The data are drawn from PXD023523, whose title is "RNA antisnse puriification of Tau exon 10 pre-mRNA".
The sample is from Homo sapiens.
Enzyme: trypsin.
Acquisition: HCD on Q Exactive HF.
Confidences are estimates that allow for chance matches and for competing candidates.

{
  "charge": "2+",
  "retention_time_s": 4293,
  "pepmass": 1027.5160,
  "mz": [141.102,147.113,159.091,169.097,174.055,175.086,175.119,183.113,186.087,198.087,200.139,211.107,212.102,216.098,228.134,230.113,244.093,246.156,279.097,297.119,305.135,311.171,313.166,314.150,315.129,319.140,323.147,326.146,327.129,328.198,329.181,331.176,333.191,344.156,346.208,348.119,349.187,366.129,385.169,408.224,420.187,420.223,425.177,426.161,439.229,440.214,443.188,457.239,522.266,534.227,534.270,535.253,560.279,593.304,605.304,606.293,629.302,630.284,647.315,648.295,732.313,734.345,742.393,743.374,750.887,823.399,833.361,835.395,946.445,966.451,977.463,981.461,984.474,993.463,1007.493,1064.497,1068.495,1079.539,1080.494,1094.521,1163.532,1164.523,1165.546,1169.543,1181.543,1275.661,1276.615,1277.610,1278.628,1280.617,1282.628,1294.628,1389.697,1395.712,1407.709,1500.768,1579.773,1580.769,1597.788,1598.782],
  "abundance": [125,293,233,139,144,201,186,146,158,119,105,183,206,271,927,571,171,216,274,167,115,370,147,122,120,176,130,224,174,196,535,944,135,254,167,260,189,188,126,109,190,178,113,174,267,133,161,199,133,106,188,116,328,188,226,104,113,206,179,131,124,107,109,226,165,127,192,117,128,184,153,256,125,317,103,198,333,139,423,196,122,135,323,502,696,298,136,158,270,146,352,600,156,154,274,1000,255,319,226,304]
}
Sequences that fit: unknown